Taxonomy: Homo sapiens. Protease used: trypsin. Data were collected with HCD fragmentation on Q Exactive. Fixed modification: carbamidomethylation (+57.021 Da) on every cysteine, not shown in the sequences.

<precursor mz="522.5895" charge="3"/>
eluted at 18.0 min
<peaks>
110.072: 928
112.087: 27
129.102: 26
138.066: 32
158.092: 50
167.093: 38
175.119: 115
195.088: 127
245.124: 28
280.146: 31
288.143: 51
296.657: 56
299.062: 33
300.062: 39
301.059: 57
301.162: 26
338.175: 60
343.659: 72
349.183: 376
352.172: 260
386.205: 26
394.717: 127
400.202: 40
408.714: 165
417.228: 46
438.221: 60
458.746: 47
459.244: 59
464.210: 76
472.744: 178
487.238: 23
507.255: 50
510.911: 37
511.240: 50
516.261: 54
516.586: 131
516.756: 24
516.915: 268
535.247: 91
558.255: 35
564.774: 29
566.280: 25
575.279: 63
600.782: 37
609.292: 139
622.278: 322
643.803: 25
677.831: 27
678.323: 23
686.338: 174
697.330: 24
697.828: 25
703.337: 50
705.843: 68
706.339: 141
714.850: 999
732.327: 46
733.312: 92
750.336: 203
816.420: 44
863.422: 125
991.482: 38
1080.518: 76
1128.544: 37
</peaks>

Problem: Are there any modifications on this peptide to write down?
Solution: Nope.

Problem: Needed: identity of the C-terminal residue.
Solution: R (arginine).

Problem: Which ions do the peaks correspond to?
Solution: 175.119 y1 | 349.183 y3 | 464.210 y4 | 535.247 y5 | 622.278 y6 | 750.336 y7 | 863.422 y8 | 991.482 y9 | 1128.544 y10 | 564.774 y10++ | 686.338 y12++ | 714.850 y13++ | 195.088 b2 | 438.221 b4 | 575.279 b5 | 288.143 b5++ | 703.337 b6 | 352.172 b6++ | 816.420 b7 | 408.714 b7++ | 472.744 b8++ | 516.261 b9++ | 609.292 b11++ | 158.092 y1-NH3 | 245.124 y2-NH3 | 732.327 y7-H2O | 733.312 y7-NH3 | 487.238 y9-H2O++ | 677.831 y12-NH3++ | 705.843 y13-H2O++ | 706.339 y13-NH3++ | 558.255 b5-NH3 | 343.659 b6-NH3++ | 400.202 b7-NH3++ | 507.255 b9-H2O++ | 600.782 b11-NH3++ | 643.803 b12-H2O++ | 167.093 a2 | 516.586 precursor-H2O+++ | 516.915 precursor-NH3+++ | 301.162 internal GSR | 110.072 imm. H | 112.087 imm. R-NH3

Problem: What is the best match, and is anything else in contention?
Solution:
* HGSRHQLQSADSSR (99%)

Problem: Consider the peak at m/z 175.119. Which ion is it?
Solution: m/z: 175.119 | Ion: y1 | Description: the last residue (R), charge 1+

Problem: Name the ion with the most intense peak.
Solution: The annotation at m/z 714.850 is y13++, which stands for the last 13 residues (GSRHQLQSADSSR), charge 2+.

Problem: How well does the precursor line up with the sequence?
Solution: Theoretical m/z 522.5891; mass error +0.8 ppm.

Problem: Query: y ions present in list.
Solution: y1, y3, y4, y5, y6, y7, y8, y9, y10, y12 and y13.